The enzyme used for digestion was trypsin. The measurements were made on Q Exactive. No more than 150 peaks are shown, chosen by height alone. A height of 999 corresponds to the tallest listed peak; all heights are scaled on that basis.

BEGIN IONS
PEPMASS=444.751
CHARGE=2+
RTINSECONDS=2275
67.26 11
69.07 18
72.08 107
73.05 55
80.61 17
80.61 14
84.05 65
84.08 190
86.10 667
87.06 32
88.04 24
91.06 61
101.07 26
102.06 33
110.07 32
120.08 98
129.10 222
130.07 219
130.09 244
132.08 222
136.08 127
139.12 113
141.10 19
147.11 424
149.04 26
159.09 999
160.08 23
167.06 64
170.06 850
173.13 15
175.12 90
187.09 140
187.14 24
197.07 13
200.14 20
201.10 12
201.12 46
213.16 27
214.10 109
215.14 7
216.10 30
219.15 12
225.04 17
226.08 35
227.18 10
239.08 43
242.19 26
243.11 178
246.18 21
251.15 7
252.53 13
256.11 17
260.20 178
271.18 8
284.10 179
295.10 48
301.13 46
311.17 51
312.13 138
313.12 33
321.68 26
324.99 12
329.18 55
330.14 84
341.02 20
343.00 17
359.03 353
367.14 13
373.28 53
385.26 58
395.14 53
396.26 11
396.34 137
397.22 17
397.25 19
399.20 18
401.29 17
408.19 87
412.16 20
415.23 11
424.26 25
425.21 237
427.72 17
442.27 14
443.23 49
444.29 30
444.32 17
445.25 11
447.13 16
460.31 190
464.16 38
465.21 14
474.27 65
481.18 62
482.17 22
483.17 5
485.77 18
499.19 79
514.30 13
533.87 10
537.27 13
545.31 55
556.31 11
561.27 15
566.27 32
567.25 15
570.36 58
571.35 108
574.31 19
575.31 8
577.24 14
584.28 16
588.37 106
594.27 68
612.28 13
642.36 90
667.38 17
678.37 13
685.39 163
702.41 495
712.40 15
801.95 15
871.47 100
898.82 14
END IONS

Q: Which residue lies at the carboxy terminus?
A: K, lysine.

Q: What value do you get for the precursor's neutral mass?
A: 887.487 Da = 2 × (m/z − 1.00728).

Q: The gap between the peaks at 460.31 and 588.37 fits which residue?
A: Gap 128.06: glutamine (Q), residue mass 128.06.

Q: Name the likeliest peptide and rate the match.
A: WNQSLIK (secure)

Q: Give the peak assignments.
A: y1 at 147.11, y2 at 260.20, y3 at 373.28, y4 at 460.31, y5 at 588.37, y6 at 702.41, b2 at 301.13, y1-18 at 129.10, y1-17 at 130.09, y2-18 at 242.19, y5-18 at 570.36, y5-17 at 571.35, y6-17 at 685.39, b2-17 at 284.10, b3-17 at 412.16, b4-17 at 499.19, b5-17 at 612.28, internal SL-28 at 173.13, internal SL at 201.12, internal QS at 216.10, internal LI at 227.18, internal NQ at 243.11, internal QSL-18 at 311.17, internal NQS-18 at 312.13, internal QSL at 329.18, internal NQS at 330.14, internal QSLI at 442.27, internal NQSL at 443.23, imm. Q-17 at 84.05, imm. K-17 at 84.08, imm. L/I at 86.10, imm. N at 87.06, imm. Q at 101.07, imm. W at 159.09

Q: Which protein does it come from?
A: Lipoprotein (FUT82_06000, A0A0B7GR82, Treponema phagedenis), residues 103 to 109.

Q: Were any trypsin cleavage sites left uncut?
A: Missed cleavages: none.

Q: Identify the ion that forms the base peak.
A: mz=159.09; ion=imm. W; description=the immonium ion of tryptophan